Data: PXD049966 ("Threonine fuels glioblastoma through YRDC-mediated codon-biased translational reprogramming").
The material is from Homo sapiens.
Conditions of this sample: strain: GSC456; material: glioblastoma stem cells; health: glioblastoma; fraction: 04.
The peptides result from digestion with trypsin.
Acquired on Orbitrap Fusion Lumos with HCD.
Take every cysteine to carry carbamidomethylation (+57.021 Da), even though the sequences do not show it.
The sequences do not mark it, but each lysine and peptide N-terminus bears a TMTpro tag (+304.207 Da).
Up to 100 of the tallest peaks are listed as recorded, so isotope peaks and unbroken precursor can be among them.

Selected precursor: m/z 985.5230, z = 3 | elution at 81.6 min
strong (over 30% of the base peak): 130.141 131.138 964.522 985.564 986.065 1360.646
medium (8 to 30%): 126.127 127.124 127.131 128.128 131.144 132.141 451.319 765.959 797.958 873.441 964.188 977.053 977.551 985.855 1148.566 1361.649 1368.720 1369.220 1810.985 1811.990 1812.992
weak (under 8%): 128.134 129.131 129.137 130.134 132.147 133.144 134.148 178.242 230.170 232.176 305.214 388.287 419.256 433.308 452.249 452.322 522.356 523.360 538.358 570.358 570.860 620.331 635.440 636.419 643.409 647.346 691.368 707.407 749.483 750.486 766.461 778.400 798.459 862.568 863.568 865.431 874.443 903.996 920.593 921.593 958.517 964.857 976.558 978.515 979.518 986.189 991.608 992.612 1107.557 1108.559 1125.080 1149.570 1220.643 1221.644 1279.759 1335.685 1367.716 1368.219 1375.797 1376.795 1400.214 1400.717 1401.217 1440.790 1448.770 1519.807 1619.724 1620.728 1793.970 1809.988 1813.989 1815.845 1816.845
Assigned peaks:
mz,ion
647.346,y7
873.441,y9 +PE
1148.566,y11 +FQ
1360.646,y13 +PD
1619.724,y16 +GSD
1815.845,y18 +PV
452.249,b1 +M[Oxidation]
707.407,b4 +VGV
570.358,b5^2 +K
797.958,b10^2
903.996,b12^2 +PD
643.409,b4-64
964.188,parent-64^3
979.518,parent-18^3
305.214,intact tag
126.127,tag reporter
127.124,tag reporter
127.131,tag reporter
128.128,tag reporter
128.134,tag reporter
129.131,tag reporter
129.137,tag reporter
130.134,tag reporter
130.141,tag reporter
131.138,tag reporter
131.144,tag reporter
132.141,tag reporter
132.147,tag reporter
133.144,tag reporter
134.148,tag reporter
570.860,b5^2 iso1
798.459,b10^2 iso1
874.443,y9 iso1
964.522,parent-64^3 iso1
964.857,parent-64^3 iso2
1149.570,y11 iso1
1361.649,y13 iso1
1620.728,y16 iso1
1816.845,y18 iso1
Candidate: M[Oxidation]VGVKPVGSDPDFQPELSGAGSR
Probability correct: 99%
Molecular formula: C116[13C]14H210N30[15N]4O41S; Intensity explained: 47%; Bonds covered: 8 of 22; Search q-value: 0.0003; Neutral mass: 2953.547 Da; Order not fixed by the main ion series: V2-V4, P6-V7, G8-D10, P11-D12, F13-Q14, P15-E16, L17-R23